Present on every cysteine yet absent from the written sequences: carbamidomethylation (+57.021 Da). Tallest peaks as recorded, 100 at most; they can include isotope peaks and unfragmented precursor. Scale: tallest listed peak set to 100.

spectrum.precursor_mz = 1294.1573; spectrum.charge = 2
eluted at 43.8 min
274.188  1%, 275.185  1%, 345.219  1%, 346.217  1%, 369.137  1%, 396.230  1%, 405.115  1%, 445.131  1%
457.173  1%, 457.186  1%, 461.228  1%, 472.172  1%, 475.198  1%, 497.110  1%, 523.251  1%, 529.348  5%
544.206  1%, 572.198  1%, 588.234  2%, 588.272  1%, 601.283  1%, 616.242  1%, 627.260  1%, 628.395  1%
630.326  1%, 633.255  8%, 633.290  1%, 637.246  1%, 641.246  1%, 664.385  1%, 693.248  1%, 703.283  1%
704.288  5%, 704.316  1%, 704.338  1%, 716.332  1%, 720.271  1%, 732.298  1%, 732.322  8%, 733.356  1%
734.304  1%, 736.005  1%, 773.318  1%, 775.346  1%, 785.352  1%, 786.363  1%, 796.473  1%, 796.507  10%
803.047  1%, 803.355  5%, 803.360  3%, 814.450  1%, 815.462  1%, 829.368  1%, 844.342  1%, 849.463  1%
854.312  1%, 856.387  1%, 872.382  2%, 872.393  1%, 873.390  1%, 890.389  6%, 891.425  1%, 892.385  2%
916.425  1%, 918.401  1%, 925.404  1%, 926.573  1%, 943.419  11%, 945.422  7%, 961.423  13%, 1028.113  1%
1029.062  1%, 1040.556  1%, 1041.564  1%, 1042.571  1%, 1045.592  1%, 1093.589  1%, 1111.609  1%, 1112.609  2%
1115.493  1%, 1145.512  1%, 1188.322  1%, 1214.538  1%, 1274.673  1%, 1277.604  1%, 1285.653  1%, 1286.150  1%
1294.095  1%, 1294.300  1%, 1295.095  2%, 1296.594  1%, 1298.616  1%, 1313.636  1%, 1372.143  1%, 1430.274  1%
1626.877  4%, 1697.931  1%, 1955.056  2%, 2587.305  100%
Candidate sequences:
#1 ASEDMVVASAPGVVYADEPAVLAAVR (prob. 90%)
Monoisotopic mass: 2586.3000 Da | Precursor mass error: +0.0 ppm | Protein: histidine kinase (phyK, A0A0H3CDH4) | Location: 137-162 | Stretches of unproven order: A1-V6, P11-G12, D17-E18, P19-V21, L22-A23, V25-R26
Peaks accounted for:
* 2587.305 = precursor
* 961.423 = b10
* 943.419 = b10-H2O
* 796.507 = y8
* 732.322 = b7
* 633.255 = b6
* 890.389 = b9
* 529.348 = y5
* 1626.877 = y16
* 803.360 = b8
* 1955.056 = y20
* 872.382 = b9-H2O
* 1112.609 = y11 iso1
* 274.188 = y2
* 1286.150 = precursor-NH3^2+ iso1
* 873.390 = b9-H2O iso1
* 1111.609 = y11
* 1285.653 = precursor-NH3^2+
* 345.219 = y3
* 1040.556 = y10
* 1041.564 = y10 iso1
* 1042.571 = y10 iso2
* 1313.636 = b14
* 1697.931 = y17
* 849.463 = y17^2+
* 1115.493 = b12
* 1093.589 = y11-H2O
* 1274.673 = y12
* 785.352 = b8-H2O

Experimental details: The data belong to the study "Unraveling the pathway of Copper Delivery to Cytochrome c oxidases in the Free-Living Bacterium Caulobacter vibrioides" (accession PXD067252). Sample from Caulobacter vibrioides NA1000. Recorded for this sample: strain: NA1000; material: whole cells. Enzyme used for proteolysis: trypsin. The instrument in this experiment was timsTOF Pro.